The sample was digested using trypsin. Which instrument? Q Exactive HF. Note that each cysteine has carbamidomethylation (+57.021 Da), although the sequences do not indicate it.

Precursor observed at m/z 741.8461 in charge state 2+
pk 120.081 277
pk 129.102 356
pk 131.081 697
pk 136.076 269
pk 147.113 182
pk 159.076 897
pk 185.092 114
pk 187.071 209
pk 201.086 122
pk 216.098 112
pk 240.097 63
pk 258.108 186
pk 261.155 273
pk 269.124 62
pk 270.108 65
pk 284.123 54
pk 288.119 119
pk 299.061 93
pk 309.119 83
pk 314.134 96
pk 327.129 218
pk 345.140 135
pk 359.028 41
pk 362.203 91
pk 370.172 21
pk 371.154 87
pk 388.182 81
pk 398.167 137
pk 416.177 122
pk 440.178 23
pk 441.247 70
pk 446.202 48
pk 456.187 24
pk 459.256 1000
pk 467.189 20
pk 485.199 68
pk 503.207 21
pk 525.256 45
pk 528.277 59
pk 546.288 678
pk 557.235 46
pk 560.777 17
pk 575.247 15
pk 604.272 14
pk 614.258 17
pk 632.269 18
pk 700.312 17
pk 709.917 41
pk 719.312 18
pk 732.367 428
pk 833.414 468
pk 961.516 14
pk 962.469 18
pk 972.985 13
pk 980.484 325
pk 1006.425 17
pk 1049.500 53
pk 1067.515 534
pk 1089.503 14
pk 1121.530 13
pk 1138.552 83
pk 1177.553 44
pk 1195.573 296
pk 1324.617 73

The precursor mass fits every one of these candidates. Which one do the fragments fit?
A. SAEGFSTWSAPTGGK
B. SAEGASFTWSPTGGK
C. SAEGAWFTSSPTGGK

The answer is SAEGASFTWSPTGGK, option B.

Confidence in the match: firm, 99%
Peak labels:
imm(F) 120.081
y1-18 129.102
a2 131.081
y1 147.113
b2 159.076
int SP 185.092
int EG 187.071
int AE 201.086
int GAS 216.098
int AEG-18 240.097
int AEG 258.108
y3 261.155
b3-18 270.108
b3 288.119
b4-18 327.129
b4 345.140
y4 362.203
a5 388.182
b5-18 398.167
b5 416.177
y5-18 441.247
y5 459.256
b6-18 485.199
b6 503.207
y10-18^2 525.256
y6-18 528.277
y6 546.288
y11-18^2 560.777
b7-18 632.269
y7 732.367
y8 833.414
y9-18 962.469
y9 980.484
b10-18 1006.425
y10-18 1049.500
y10 1067.515
y11-17 1121.530
y11 1138.552
y12-18 1177.553
y12 1195.573
y13 1324.617